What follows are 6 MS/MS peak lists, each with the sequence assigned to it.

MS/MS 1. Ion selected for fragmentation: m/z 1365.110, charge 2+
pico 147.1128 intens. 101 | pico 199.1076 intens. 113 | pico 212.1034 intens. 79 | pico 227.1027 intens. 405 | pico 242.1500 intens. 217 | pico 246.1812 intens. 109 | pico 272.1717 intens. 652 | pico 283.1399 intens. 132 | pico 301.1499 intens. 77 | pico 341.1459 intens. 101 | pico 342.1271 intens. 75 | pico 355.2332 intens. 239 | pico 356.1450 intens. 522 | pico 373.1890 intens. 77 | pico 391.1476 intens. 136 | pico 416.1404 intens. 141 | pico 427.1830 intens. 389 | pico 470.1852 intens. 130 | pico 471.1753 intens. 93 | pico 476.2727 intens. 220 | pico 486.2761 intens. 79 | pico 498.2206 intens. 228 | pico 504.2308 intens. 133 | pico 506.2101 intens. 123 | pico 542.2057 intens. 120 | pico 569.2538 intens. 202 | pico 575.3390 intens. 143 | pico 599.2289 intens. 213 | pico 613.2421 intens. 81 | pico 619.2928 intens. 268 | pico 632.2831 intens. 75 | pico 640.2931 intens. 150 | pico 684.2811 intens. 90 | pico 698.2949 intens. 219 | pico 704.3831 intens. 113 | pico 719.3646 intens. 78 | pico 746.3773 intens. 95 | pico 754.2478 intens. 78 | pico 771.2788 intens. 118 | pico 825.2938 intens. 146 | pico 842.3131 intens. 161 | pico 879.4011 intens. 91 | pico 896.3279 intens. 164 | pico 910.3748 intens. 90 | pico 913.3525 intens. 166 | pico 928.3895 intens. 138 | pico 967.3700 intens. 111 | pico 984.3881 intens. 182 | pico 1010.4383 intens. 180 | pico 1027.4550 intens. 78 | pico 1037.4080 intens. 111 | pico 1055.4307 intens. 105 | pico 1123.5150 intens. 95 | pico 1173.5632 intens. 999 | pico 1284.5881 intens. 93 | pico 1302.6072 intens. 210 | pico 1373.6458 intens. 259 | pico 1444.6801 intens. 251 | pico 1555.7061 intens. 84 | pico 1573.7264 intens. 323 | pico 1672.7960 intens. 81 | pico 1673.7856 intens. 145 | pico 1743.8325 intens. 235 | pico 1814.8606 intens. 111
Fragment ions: y1+ +K 147.1128, y2+ +V 246.1812, y4+ +TE 476.2727, y5+ +V 575.3390, y6+ +E 704.3831, y10+ 1173.5632, y11+ +E 1302.6072, y12+ +A 1373.6458, y13+ +A 1444.6801, y14+ +E 1573.7264, y15+ +V 1672.7960, y16+ +A 1743.8325, y17+ +A 1814.8606, b4+ 416.1404, b7+ +PEE 771.2788, b8+ +A 842.3131, b9+ +A 913.3525, b10+ +A 984.3881, b11+ +A 1055.4307, y11-H2O+ 1284.5881, y14-H2O+ 1555.7061, b7-NH3+ 754.2478, b8-NH3+ 825.2938, b9-NH3+ 896.3279, b10-NH3+ 967.3700, b11-H2O+ 1037.4080, int PE-CO 199.1076, int PN 212.1034, int PE 227.1027, int AAV 242.1500, int EPN 341.1459, int EDP 342.1271, int PEE 356.1450, int PEEA 427.1830, int EPNE 470.1852, int EDPE 471.1753, int PEEAA 498.2206, int PEEAAA 569.2538, int PNEEE 599.2289, int PNEEEV 698.2949, y15+ 13C 1673.7856
Assignment: NGEDPEEAAAAVEAAEPNEEEVTEVK as its M+2 isotope, almost certain
Intensity explained: 71%; Cleavages seen: 16 of 25

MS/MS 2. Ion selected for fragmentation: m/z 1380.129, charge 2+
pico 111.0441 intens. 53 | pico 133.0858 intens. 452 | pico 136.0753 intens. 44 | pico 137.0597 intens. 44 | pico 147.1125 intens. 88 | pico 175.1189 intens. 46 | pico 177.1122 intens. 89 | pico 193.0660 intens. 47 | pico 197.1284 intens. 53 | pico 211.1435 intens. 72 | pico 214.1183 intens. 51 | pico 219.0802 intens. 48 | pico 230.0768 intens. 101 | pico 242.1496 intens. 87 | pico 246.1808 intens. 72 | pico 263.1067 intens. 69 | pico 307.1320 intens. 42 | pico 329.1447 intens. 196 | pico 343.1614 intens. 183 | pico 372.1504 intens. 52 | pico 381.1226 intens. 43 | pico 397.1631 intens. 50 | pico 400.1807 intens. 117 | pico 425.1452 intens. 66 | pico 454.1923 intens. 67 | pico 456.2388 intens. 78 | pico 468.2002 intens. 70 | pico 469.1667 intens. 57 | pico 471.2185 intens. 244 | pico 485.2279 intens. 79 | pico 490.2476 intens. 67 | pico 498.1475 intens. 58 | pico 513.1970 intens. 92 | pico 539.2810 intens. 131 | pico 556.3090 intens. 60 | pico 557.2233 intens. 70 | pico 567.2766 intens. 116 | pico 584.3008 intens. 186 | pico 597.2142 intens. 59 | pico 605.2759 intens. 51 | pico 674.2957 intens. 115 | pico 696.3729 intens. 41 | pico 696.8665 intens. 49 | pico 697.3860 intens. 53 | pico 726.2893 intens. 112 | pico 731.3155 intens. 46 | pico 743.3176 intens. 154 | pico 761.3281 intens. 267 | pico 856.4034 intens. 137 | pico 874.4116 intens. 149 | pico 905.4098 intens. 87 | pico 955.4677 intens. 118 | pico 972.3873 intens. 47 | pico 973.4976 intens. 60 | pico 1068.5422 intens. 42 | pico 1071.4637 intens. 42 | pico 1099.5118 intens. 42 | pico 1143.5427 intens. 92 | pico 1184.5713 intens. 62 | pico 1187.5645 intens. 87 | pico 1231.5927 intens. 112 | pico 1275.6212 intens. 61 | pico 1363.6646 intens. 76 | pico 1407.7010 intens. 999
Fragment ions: y1+ +K 147.1125, y2+ +V 246.1808, y4+ +DE 490.2476, y5+ +D 605.2759, y8+ +LSS[Phospho] 972.3873, y9+ +V 1071.4637, b3+ +AAV 242.1496, b5+ +ND 471.2185, b6+ +I 584.3008, b7+ +I 697.3860, y6-H3PO4+ 674.2957, y7-H3PO4+ 761.3281, y8-H3PO4+ 874.4116, b5-NH3+ 454.1923, b6-NH3+ 567.2766, a6+ 556.3090, int VND 329.1447, int NDI 343.1614, int AVND 400.1807, imm Y 136.0753
Assignment: AAVNDIIYELDNEDIVLSS[Phospho]DDEVK, highly likely; AAVNDIIYELDNEDIVLS[Phospho]SDDEVK, less likely
The doubt is over which residue is modified.
Intensity explained: 34%; Cleavages seen: 10 of 23

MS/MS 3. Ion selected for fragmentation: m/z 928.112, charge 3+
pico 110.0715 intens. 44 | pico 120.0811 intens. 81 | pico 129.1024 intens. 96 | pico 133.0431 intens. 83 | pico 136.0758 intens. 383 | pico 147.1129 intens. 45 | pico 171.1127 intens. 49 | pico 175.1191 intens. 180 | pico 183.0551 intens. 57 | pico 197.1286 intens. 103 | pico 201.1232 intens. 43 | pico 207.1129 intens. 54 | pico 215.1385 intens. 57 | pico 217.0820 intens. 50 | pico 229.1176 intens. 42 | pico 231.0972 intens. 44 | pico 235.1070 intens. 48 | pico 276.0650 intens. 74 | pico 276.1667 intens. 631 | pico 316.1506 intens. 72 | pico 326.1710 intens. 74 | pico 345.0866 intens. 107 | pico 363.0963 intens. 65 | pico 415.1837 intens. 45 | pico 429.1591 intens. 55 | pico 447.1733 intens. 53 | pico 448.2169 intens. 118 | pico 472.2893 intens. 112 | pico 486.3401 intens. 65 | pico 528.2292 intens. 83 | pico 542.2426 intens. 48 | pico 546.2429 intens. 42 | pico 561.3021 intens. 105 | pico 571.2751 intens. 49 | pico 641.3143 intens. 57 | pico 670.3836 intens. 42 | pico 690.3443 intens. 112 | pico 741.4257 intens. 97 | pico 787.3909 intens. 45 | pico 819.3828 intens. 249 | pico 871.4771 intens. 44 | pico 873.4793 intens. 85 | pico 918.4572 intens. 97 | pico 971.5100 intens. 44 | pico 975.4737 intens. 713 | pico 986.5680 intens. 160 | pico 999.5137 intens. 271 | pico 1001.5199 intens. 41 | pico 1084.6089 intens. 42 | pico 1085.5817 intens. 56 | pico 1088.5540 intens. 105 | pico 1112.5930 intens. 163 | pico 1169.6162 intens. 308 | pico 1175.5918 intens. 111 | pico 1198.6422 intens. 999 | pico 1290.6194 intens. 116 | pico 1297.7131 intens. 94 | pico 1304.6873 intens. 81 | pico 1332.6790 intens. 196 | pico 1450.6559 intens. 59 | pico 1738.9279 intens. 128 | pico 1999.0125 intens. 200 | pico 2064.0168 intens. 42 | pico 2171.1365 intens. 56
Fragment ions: y1+ +R 175.1191, y2+ +T 276.1667, y4+ +GD 448.2169, y5+ +L 561.3021, y6+ +E 690.3443, y7+ +E 819.3828, y8+ +V 918.4572, y9+ +G 975.4737, y10+ +I 1088.5540, y11+ +S 1175.5918, y12+ +D 1290.6194, y13+ +C[Carbamidomethyl] 1450.6559, b4+ 472.2893, b6+ +PT 670.3836, b7+ +A 741.4257, b9+ +EE 999.5137, b10+ +L 1112.5930, b11+ +G 1169.6162, b12+ +Y 1332.6790, a9+ 971.5100, a12+ 1304.6873, int LG 171.1127, int LT-H2O 197.1286, int SI 201.1232, int LT 215.1385, int DT 217.0820, int VE 229.1176, int C[Carbamidomethyl]D 276.0650, int DSI 316.1506, int C[Carbamidomethyl]DS-H2O 345.0866, int C[Carbamidomethyl]DS 363.0963, int GVEE 415.1837, int PTAEE 528.2292, int PTAEEL 641.3143, imm C(cam) 133.0431, imm Y 136.0758
Assignment: RLTTPTAEELGYC[Carbamidomethyl]DSIGVEELGDTR, almost certain
Intensity explained: 65%; Cleavages seen: 18 of 24

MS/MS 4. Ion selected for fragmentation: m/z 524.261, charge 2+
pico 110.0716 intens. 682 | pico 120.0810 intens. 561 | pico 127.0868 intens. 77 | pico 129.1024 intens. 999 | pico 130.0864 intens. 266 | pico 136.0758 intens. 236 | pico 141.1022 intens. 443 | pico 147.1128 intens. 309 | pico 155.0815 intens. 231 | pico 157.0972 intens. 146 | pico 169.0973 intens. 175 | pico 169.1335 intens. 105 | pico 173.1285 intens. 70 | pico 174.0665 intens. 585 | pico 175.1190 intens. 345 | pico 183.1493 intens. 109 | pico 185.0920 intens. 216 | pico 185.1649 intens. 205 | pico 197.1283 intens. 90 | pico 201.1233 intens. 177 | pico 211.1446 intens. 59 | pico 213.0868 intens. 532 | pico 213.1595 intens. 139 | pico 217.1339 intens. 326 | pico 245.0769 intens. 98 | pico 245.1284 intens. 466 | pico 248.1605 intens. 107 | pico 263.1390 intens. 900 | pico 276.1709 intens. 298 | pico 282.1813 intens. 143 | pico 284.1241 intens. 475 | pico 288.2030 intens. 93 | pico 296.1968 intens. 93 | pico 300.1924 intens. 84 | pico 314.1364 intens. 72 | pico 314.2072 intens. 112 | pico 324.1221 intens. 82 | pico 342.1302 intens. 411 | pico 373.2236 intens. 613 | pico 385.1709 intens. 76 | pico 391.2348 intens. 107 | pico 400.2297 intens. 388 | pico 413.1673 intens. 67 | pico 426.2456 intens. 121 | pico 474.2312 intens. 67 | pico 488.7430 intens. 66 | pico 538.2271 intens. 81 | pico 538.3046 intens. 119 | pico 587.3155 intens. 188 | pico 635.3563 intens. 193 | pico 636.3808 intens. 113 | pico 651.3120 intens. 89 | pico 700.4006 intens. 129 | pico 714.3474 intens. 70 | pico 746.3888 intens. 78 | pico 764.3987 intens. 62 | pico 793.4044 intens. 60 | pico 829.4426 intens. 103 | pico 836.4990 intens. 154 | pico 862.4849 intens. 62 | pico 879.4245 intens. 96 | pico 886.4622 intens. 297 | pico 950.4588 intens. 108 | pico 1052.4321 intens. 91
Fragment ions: y1+ +R 175.1190, y4+ +EM[Oxidation]S 538.2271, y5+ +I 651.3120, y6+ +I 764.3987, y8+ +GE 950.4588, b2+ +PG 155.0815, b3+ +E 284.1241, y2-NH3+ 245.1284, y4-CH4SO+ 474.2312, y5-CH4SO+ 587.3155, y6-CH4SO+ 700.4006, y6-H2O+ 746.3888, y7-CH4SO+ 829.4426, y8-CH4SO+ 886.4622, a2+ 127.0868
Assignment: PGEIIEM[Oxidation]SR, highly likely
Intensity explained: 20%; Cleavages seen: 6 of 8

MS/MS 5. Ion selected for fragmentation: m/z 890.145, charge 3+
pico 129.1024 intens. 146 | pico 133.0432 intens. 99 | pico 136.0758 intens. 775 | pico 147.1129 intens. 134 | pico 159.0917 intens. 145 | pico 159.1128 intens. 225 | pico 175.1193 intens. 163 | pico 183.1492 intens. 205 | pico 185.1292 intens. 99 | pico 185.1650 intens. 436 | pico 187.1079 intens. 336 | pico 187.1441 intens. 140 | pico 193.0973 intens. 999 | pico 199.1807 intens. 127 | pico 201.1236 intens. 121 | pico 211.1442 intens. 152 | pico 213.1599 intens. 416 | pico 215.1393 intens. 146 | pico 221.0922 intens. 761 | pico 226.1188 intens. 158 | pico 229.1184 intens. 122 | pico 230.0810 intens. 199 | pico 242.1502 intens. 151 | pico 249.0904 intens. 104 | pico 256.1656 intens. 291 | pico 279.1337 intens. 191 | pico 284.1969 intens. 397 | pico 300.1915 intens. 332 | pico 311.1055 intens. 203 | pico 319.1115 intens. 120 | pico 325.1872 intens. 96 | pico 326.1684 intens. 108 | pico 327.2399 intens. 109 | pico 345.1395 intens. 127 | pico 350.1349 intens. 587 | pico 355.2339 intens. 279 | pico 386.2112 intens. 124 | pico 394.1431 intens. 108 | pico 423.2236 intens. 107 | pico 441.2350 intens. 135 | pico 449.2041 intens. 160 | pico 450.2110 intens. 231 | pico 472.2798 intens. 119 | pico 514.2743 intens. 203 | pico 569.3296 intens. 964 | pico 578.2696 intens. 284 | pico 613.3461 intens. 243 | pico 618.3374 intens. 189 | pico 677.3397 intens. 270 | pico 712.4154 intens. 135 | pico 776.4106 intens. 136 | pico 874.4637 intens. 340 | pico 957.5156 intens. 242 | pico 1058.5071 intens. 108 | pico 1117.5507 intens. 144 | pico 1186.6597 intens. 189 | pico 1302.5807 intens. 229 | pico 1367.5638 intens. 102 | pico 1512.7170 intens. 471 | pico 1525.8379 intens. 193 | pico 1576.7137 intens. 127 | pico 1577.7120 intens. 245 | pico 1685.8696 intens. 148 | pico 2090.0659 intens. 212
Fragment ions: y1+ +K 147.1129, y4+ +PLD 472.2798, y5+ +P 569.3296, y11+ 1186.6597, y14+ +PEL 1525.8379, y15+ +C[Carbamidomethyl] 1685.8696, b2+ +LV 213.1599, b3+ +A 284.1969, b4+ +A 355.2339, y1-H2O+ 129.1024, a2+ 185.1650, a4+ 327.2399, int VAA 242.1502, int AAL 256.1656, int PLD 326.1684, int ASDA 345.1395, int PPLD 423.2236, int PQHAAL 618.3374, imm C(cam) 133.0432
Assignment: LVAALASDAAVC[Carbamidomethyl]PELPQHAALPPLDK as its M+1 isotope, highly likely
Intensity explained: 30%; Cleavages seen: 9 of 25

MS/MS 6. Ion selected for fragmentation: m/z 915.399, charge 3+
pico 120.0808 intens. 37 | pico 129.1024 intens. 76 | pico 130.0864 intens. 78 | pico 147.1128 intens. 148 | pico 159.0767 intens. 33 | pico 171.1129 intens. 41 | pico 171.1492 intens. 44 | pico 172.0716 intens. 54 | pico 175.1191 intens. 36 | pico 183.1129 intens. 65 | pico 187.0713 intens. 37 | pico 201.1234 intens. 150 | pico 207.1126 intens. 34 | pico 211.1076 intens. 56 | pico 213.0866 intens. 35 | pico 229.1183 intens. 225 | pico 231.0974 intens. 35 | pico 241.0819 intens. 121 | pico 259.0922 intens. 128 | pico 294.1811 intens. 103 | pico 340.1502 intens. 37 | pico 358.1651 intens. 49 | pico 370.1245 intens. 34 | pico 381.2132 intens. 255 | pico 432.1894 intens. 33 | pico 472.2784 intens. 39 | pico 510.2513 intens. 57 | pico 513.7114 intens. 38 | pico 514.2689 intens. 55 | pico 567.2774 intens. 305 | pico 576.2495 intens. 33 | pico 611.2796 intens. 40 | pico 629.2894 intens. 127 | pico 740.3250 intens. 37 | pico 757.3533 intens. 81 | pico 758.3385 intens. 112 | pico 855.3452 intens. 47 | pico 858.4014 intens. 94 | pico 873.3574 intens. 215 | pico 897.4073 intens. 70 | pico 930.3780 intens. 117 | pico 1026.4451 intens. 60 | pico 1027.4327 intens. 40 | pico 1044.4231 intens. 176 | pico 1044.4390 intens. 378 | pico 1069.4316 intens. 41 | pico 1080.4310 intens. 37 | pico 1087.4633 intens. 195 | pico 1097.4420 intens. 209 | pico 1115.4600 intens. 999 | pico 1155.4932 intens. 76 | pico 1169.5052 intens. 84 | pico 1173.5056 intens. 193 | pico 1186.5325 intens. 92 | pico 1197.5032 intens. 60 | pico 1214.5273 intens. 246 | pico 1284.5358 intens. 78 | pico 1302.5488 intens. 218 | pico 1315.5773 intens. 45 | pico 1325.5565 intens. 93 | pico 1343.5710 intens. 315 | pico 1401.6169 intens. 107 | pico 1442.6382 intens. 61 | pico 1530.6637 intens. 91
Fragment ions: y1+ +K 147.1128, y2+ +F 294.1811, y3+ +S 381.2132, y4+ +E 510.2513, y5+ +G 567.2774, y6+ +W[Trp->Kynurenin] 757.3533, y7+ +T 858.4014, y10+ +EEG 1173.5056, y11+ +E 1302.5488, y12+ +V 1401.6169, y13+ +E 1530.6637, b5+ 629.2894, b6+ +E 758.3385, b7+ +D 873.3574, b8+ +G 930.3780, b9+ +N 1044.4231, b10+ +A 1115.4600, b11+ +V 1214.5273, b12+ +E 1343.5710, b13+ +V 1442.6382, y1-H2O+ 129.1024, y1-NH3+ 130.0864, y8-H2O+ 897.4073, y9-H2O+ 1026.4451, y9-NH3+ 1027.4327, y10-H2O+ 1155.4932, y11-H2O+ 1284.5358, b5-H2O+ 611.2796, b6-H2O+ 740.3250, b7-H2O+ 855.3452, b9-H2O++ 513.7114, b10-H2O+ 1097.4420, b11-NH3+ 1197.5032, b12-H2O+ 1325.5565, a10+ 1087.4633, a11+ 1186.5325, a12+ 1315.5773, int GT 159.0767, int AV 171.1129, int GN 172.0716, int EG 187.0713, int ID-CO 201.1234, int ID 229.1183, int EE-CO 231.0974, int EE-H2O 241.0819, int EE 259.0922, imm F 120.0808
Assignment: ERIDDEDGNAVEVEEEGTW[Trp->Kynurenin]GESFK, highly likely
Intensity explained: 85%; Cleavages seen: 17 of 23

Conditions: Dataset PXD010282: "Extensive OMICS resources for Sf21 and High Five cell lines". Species listed for the study: Spodoptera frugiperda and Trichoplusia ni. Proteins were subjected to digestion with trypsin. Charge deconvolution was applied to those fragments whose charge was readable.